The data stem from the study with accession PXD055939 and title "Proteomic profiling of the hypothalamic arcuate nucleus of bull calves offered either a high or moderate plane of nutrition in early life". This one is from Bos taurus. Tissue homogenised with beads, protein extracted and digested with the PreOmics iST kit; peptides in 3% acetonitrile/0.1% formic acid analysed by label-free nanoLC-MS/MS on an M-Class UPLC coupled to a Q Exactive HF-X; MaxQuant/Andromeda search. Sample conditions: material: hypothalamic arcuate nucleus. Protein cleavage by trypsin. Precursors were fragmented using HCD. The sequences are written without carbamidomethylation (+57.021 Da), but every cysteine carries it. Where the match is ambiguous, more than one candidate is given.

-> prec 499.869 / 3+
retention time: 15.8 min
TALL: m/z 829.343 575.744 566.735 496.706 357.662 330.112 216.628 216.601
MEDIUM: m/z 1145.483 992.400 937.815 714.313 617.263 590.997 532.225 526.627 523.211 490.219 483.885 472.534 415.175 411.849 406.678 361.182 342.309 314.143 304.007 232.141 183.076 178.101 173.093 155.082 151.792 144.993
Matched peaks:
- y2 +GR, 232.14
- y3 +E, 361.18
- y4 +E, 490.22
- y5²⁺ +H, 314.14
- y6 +S, 714.31
- y6²⁺, 357.66
- y7 +D, 829.34
- y7²⁺, 415.18
- y8 +Y, 992.40
- y8²⁺, 496.71
- y9²⁺ +A, 532.23
- y10²⁺ +S, 575.74
- y9-H2O²⁺, 523.21
- y10-H2O²⁺, 566.74
- b2-H2O, 183.08
- b3-H2O, 330.11
- a2, 173.09
Best hit: EAM[Oxidation]SAYDSHEEGR
Certainty: 0.99
Theoretical neutral mass: 1496.5838 Da | Explained intensity: 58% | Backbone bonds with an ion: 9 of 12 | From protein: Glycogen debranching enzyme (AGL, A0AAA9SJD1) | Residues: 579-591 | Order not shown by the fragments: E1-M3, G12-R13